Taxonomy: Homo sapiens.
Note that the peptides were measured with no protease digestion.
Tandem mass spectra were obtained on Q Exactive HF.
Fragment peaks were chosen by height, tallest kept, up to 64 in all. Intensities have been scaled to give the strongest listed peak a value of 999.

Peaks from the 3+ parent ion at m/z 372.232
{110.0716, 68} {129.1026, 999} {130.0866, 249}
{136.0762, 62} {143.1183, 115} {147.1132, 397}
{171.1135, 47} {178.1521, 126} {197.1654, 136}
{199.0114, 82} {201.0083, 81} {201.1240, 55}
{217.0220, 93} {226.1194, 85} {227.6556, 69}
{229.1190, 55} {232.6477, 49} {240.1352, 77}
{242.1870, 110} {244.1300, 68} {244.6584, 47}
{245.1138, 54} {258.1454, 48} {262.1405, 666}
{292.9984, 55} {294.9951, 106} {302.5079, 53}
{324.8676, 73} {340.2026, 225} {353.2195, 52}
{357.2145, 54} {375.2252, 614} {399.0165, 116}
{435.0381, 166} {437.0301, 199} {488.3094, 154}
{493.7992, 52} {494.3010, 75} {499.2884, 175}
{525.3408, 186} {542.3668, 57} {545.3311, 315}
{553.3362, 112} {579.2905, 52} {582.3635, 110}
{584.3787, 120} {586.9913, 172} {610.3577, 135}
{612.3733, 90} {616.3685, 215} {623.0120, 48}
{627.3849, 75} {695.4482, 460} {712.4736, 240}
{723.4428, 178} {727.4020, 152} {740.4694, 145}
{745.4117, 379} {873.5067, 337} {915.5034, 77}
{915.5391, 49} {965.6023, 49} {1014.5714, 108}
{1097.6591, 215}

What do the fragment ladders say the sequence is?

The precursor at m/z 372.232 with charge 3+ has a neutral mass of 1113.674 Da.

y ladder, read from the C-terminal end, beginning with water plus a proton (19.018):
y1 147.1132: +128.0954 = K
y2 262.1405: +115.0273 = D
y3 375.2252: +113.0847 = L/I
y4 488.3094: +113.0842 = L/I
y5 545.3311: +57.0217 = G
y6 616.3685: +71.0374 = A
y7 745.4117: +129.0432 = E
y8 873.5067: +128.0950 = K
Step from the last y ion to MH+: 241.17 = possibly K + L/I

b ladder (N-terminus first), start = proton (1.007):
b2 242.1870: +241.1797 = possibly K + L/I
b(n) 627.3849: +385.1979 = a gap, left open
b(n) 740.4694: +113.0845 = L/I
Last b ion to whole peptide (MH+, less water): 356.20 = a gap, left open

Combined: (241.1797 Da)KEAGLLDK. These steps give only the mass of each gap. Any L could be I.

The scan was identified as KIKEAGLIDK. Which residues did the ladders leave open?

Gap 241.1797 -> KI (241.179)
Its calculated mass is 1113.676 Da, and the precursor gives 1113.674.

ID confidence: firm
Peaks accounted for:
129.1026: y1-H2O
130.0866: y1-NH3
143.1183: int. GL-CO
147.1132: y1
171.1135: int. GL
201.1240: int. ID-CO
229.1190: int. ID
240.1352: int. KE-H2O
242.1870: b2
244.1300: y2-H2O
244.6584: y4^2+
245.1138: y2-NH3
258.1454: int. KE
262.1405: y2
357.2145: y3-H2O
375.2252: y3
488.3094: y4
493.7992: y9^2+
545.3311: y5
553.3362: b5-NH3
610.3577: b6-NH3
616.3685: y6
627.3849: b6
712.4736: a7
723.4428: b7-NH3
727.4020: y7-H2O
740.4694: b7
745.4117: y7
873.5067: y8